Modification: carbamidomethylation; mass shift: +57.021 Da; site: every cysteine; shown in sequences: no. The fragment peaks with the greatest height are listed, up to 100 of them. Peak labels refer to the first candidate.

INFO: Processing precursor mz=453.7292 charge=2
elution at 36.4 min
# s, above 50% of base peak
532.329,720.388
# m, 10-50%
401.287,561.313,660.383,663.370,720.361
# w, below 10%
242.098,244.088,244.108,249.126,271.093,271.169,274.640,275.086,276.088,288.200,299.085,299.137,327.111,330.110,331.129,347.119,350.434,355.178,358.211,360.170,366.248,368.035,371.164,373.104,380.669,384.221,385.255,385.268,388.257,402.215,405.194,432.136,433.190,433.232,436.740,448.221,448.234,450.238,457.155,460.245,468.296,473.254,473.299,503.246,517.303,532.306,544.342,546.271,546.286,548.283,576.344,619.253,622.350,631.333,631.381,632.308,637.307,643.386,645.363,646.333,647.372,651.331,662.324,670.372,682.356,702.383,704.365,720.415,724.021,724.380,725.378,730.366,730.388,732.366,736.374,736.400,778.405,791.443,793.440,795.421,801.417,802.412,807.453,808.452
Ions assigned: 244.088: b3+, 288.200: y2+, 401.287: y3+, 433.190: int. GMML, 532.329: y4+, 619.253: b6+, 646.333: y5-NH3+, 663.370: y5+, 720.388: y6+
First choice: DAGMMLLR
How sure: 99%
Competing matches: none in contention
PTMs: none
Chemical formula: C37H67N11O11S2
Share of listed intensity explained: 50%
Backbone bonds with an ion: 5 of 7
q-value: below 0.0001
Protein match: Peptidase, M14 family (CCNA_00313, A0A0H3C5L8)
Measured neutral mass: 905.444 Da
Order taken from the database: D1-A2, L7-R8

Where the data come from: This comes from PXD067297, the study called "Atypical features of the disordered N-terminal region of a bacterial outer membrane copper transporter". Taxonomy: Caulobacter vibrioides NA1000. The sample: strain: NA1000; medium: PYE. The peptides result from digestion with trypsin. The experiment used timsTOF Pro as its mass spectrometer.